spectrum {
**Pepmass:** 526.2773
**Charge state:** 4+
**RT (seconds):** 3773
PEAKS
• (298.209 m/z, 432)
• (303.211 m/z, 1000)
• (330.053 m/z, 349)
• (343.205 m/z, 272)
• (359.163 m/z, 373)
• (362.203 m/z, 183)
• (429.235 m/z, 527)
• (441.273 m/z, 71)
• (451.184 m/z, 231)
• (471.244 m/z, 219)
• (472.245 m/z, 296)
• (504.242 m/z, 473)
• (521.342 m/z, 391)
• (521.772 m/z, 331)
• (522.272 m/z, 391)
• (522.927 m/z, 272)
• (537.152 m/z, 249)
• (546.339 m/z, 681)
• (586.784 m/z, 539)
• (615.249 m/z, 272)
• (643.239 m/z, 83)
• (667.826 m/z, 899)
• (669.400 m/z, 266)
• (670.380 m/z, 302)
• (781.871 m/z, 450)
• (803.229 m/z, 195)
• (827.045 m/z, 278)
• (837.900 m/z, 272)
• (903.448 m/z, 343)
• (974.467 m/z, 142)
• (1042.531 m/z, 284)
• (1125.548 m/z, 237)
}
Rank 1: VVVIEEVYEGEYFKDKR, probability 0.90
Modifications: none
Calculated mass: 2101.0732 Da
Mass error: +3.3 ppm
Share of listed intensity explained: 45%
Neutral mass: 2101.080 Da
Order not shown by the fragments: I4-E5, E6-V7, Y8-E9, G10-F13, K14-D15, K16-R17
Peak assignments: 303.211 [y2]; 667.826 [y10 2+]; 546.339 [y4]; 781.871 [y12 2+]; 298.209 [b3]; 522.272 [y8 2+ M+1]; 521.772 [y8 2+]; 1042.531 [y8]; 837.900 [y13-NH3 2+]; 471.244 [VIEE internal]; 441.273 [VVIE internal]

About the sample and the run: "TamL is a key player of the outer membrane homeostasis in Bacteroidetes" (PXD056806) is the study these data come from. Species of origin: Flavobacterium johnsoniae. Recorded for this sample: medium: CYE medium. Proteins were cut into peptides with trypsin. Analysis was carried out on timsTOF Pro.